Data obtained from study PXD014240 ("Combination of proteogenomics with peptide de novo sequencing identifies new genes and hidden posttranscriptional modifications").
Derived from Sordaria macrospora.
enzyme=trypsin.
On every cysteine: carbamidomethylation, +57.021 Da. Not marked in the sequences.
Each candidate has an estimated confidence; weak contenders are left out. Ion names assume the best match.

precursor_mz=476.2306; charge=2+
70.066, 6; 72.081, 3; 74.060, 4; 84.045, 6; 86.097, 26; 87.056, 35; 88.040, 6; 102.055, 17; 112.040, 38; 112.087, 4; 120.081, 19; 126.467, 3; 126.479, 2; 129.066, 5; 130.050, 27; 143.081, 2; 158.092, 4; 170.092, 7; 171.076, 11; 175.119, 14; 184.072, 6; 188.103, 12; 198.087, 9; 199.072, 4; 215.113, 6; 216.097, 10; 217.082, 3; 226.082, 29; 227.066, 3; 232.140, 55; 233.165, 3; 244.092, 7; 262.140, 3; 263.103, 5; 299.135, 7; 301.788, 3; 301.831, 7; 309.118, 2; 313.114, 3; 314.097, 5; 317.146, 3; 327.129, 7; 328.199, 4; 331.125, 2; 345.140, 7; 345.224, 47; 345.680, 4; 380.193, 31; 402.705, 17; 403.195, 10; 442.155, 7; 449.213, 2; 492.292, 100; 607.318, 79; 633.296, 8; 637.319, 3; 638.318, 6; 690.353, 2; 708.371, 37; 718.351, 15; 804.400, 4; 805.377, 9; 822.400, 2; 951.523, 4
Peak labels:
m/z 74.060: immonium T
m/z 86.097: immonium L/I
m/z 87.056: immonium N
m/z 88.040: immonium D
m/z 102.055: a(1)
m/z 112.087: immonium R-17
m/z 120.081: immonium F
m/z 130.050: b(1)
m/z 158.092: y(1)-17
m/z 175.119: y(1)
m/z 199.072: internal TD-18
m/z 215.113: y(2)-17
m/z 216.097: a(2)
m/z 217.082: internal TD
m/z 226.082: b(2)-18
m/z 227.066: b(2)-17
m/z 232.140: y(2)
m/z 244.092: b(2)
m/z 263.103: internal DF
m/z 313.114: internal NTD-18
m/z 317.146: a(3)
m/z 327.129: b(3)-18
m/z 328.199: y(3)-17
m/z 331.125: internal NTD
m/z 345.140: b(3)
m/z 345.224: y(3)
m/z 345.680: y(6)-18^2
m/z 402.705: y(7)-18^2
m/z 403.195: y(7)-17^2
m/z 442.155: b(4)-18
m/z 492.292: y(4)
m/z 607.318: y(5)
m/z 690.353: y(6)-18
m/z 708.371: y(6)
m/z 804.400: y(7)-18
m/z 805.377: y(7)-17
Best candidate: (+42.01)-SNTDFLGR 99%
Calculated monoisotopic mass: 950.4458 Da; Mass error: +0.9 ppm; Backbone bonds with an ion: 7 of 7; From protein: vesicle-fusing ATPase (SMACR_07470, A0A8S8ZIG2); Residues: 2-9; Taxon: Sordaria macrospora; Observed mass: 950.447 Da; Order taken from the database: none